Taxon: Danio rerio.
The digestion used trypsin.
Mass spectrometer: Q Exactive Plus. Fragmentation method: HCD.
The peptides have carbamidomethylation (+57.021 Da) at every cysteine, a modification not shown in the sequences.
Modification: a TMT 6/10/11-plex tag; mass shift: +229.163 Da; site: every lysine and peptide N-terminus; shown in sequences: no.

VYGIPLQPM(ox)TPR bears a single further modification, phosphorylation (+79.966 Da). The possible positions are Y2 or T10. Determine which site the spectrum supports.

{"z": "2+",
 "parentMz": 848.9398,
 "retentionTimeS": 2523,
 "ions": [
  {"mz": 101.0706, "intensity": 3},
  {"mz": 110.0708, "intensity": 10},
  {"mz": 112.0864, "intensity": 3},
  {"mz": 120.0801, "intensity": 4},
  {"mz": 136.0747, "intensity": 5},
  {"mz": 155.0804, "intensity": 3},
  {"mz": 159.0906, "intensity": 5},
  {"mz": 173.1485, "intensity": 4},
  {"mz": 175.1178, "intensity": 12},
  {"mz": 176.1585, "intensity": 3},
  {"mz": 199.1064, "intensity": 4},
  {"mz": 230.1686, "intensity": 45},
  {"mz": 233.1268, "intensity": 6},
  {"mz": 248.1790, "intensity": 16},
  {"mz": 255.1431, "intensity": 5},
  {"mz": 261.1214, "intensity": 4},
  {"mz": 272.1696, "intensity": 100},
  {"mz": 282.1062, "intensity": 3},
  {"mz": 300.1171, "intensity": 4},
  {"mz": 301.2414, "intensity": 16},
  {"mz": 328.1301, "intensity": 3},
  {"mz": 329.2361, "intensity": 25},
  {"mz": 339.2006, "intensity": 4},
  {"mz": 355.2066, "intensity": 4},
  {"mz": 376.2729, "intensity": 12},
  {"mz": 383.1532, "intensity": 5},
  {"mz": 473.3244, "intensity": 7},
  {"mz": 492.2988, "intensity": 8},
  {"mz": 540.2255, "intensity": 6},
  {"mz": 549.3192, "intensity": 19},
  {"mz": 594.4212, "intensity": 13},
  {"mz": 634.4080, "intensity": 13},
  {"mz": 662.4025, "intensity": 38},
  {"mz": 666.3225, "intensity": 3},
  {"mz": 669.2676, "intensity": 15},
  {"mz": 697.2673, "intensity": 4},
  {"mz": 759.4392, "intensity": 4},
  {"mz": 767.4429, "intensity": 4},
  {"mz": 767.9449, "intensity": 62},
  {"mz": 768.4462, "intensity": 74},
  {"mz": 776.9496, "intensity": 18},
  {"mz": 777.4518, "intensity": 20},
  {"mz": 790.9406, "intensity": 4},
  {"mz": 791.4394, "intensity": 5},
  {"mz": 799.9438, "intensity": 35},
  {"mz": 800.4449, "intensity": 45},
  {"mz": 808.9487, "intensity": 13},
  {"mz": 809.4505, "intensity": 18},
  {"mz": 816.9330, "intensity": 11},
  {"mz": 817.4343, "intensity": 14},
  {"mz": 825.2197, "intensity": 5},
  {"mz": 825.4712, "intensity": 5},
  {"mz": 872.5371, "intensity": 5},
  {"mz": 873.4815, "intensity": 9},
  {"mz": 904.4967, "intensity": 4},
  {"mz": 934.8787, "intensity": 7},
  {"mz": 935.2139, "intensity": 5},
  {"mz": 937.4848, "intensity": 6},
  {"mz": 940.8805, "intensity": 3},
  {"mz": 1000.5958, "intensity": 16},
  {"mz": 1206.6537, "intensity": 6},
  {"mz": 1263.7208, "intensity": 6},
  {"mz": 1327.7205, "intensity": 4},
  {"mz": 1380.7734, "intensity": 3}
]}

It sits on T10: VYGIPLQPM(ox)T(ph)PR. The ion evidence from b3 at 549.3192, b4 at 662.4025 and b7 at 1000.5958 matches a modified T10 and not a modification on Y2.

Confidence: very high
Annotation: Imm-Q = 101.0706; Imm-R-NH3 = 112.0864; Imm-Y = 136.0747; y1 = 175.1178; cleaved tag = 230.1686; y2-NH3 = 255.1431; y2 = 272.1696; a1 = 301.2414; b1 = 329.2361; internal PLQ = 339.2006; y3-H3PO4 = 355.2066; b2 = 492.2988; b3 = 549.3192; a4 = 634.4080; b4 = 662.4025; y5 = 697.2673; prec-H3PO4(2+) = 799.9438; prec-H3PO4(2+)+i = 800.4449; prec-CH4SO(2+) = 816.9330; prec-CH4SO(2+)+i = 817.4343; b6 = 872.5371; y8-H3PO4 = 937.4848; b7 = 1000.5958; b10-H3PO4 = 1327.7205